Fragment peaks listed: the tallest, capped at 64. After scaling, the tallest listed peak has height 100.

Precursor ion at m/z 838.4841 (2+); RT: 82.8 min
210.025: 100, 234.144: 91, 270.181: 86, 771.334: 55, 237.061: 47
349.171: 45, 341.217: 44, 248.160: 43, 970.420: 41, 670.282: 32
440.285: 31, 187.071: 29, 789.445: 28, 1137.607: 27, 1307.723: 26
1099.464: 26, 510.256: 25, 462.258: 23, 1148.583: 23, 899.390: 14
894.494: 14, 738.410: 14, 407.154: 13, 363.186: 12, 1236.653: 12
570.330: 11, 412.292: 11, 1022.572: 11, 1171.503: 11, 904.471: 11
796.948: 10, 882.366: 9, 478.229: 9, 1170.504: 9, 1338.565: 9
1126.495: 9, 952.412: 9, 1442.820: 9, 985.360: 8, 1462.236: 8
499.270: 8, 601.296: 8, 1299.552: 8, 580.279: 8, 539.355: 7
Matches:
#1 VGLVAVDKGVYILN[+0.9840]SK (99%)
Modified residues: deamidation on N14
Elemental formula: C77H130N18O23
Theoretical neutral mass: 1674.9556 Da
Backbone bonds with an ion: 10 of 15
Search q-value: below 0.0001
Residues whose order the peaks leave open: V1-L3, G9-V10, Y11-I12, S15-K16
Peak annotations: 234.144 [y2], 270.181 [b3], 341.217 [int. GLVA], 349.171 [y3], 412.292 [a5], 440.285 [b5], 462.258 [y4], 539.355 [b6], 738.410 [y6], 894.494 [y8], 1022.572 [y9], 1137.607 [y10], 1307.723 [y12], 1442.820 [b14]

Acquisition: The sample was sourced from Salmo salar. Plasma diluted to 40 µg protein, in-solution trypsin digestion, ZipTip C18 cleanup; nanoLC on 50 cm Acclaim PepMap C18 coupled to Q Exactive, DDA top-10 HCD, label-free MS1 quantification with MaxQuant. Conditions of this sample: material: blood plasma. Protease used: trypsin. What were the spectra measured on? Q Exactive.